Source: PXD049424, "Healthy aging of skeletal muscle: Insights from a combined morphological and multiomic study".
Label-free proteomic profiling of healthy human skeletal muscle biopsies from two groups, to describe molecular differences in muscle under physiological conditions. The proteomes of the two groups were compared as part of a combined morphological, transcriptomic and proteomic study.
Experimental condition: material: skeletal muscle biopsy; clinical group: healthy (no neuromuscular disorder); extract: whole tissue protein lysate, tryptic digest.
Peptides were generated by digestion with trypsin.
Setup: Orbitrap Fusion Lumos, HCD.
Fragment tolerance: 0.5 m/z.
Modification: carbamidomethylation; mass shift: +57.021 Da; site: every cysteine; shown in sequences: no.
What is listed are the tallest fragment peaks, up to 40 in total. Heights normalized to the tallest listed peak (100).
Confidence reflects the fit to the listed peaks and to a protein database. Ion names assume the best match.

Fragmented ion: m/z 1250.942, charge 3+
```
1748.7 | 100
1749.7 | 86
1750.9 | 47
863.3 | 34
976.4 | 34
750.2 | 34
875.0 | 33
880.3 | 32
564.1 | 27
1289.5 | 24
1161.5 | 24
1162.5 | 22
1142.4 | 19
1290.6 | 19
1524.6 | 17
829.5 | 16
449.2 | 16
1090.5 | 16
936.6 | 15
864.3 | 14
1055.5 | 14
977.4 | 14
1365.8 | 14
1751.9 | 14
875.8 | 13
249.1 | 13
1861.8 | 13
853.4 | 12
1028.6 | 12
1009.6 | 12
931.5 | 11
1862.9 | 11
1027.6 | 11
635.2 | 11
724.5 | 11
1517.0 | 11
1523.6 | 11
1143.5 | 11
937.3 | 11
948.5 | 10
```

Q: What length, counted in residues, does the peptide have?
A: It has 35 residues.

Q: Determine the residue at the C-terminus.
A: Arginine (R).

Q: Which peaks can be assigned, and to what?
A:
m/z 249.1: b2
m/z 449.2: b4
m/z 564.1: b5
m/z 635.2: b6
m/z 724.5: y6
m/z 750.2: b7
m/z 853.4: y7
m/z 863.3: b8
m/z 864.3: b8 isotope
m/z 875.0: y16++
m/z 880.3: b17-NH3++ or b17-H2O++
m/z 931.5: y17++
m/z 936.6: b18-H2O++
m/z 948.5: a9
m/z 976.4: b9
m/z 977.4: b9 isotope
m/z 1055.5: y9
m/z 1090.5: b10
m/z 1142.4: y10
m/z 1143.5: y10 isotope
m/z 1161.5: b11
m/z 1162.5: b11 isotope
m/z 1289.5: y11
m/z 1290.6: y11 isotope
m/z 1523.6: y13
m/z 1748.7: y16
m/z 1749.7: y16 isotope
m/z 1861.8: y17
m/z 1862.9: y17 isotope

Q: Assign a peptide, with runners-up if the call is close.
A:
- [Gln->pyro-Glu]-QHEADADLINAGKETVTILPGASFFSSDESFAMIR (high)

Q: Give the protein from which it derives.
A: Succinyl-CoA:3-ketoacid coenzyme A transferase 1, mitochondrial (OXCT1, P55809), residues 356 to 390.